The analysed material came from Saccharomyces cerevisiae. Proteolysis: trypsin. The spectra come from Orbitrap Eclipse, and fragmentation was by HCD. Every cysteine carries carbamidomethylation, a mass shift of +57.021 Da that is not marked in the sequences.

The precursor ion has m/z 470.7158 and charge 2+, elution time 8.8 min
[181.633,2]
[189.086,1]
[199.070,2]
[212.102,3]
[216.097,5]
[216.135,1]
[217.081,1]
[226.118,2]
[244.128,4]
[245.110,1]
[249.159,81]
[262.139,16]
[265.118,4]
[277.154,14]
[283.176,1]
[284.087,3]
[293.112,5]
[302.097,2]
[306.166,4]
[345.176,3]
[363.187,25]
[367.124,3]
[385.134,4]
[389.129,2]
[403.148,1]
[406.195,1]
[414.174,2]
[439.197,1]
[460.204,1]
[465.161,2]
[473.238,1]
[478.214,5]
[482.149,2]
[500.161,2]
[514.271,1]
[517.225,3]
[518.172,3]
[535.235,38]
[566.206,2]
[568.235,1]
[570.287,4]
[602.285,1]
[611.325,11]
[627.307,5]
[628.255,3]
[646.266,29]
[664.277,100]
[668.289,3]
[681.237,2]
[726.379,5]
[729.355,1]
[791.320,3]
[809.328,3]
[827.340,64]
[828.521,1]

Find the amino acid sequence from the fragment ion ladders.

Neutral precursor mass: 939.417 Da, from m/z 470.7158 at charge 2+.

y series, C-terminal end first, starting from the mass of water plus a proton (19.018):
y2 262.139: +243.121 = a gap that may be D + K, or R + S (this step gives no order)
y3 363.187: +101.048 = T
y4 478.214: +115.027 = D
y5 535.235: +57.021 = G
y6 664.277: +129.042 = E
y7 827.340: +163.063 = Y
The last y ion falls 113.08 short of MH+, which corresponds to L/I

b ions: N-terminus first, starting mass one proton (1.007):
b2 277.154: +276.147 = a gap that may be L/I + Y (this step gives no order)
b3 406.195: +129.041 = E

Together the steps give LYEGDT<243.121>, with each open stretch written as its mass. L is written for L/I.

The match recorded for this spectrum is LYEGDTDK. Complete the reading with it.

243.121 Da is DK, whose residues add up to 243.122.
The peptide's calculated mass is 939.419 Da.

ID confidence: very high
Peak annotations: 262.139 (y_2+) | 363.187 (y_3+) | 478.214 (y_4+) | 535.235 (y_5+) | 664.277 (y_6+) | 827.340 (y_7+) | 414.174 (y_7++) | 277.154 (b_2+) | 406.195 (b_3+) | 244.128 (y_2-H2O+) | 245.110 (y_2-NH3+) | 345.176 (y_3-H2O+) | 460.204 (y_4-H2O+) | 517.225 (y_5-H2O+) | 646.266 (y_6-H2O+) | 809.328 (y_7-H2O+) | 249.159 (a_2+) | 189.086 (internal-DT-CO) | 199.070 (internal-DT-H2O) | 217.081 (internal-DT) | 265.118 (internal-YE-CO) | 284.087 (internal-EGD-H2O) | 293.112 (internal-YE) | 302.097 (internal-EGD) | 389.129 (internal-GDTD) | 403.148 (internal-EGDT) | 465.161 (internal-YEGD)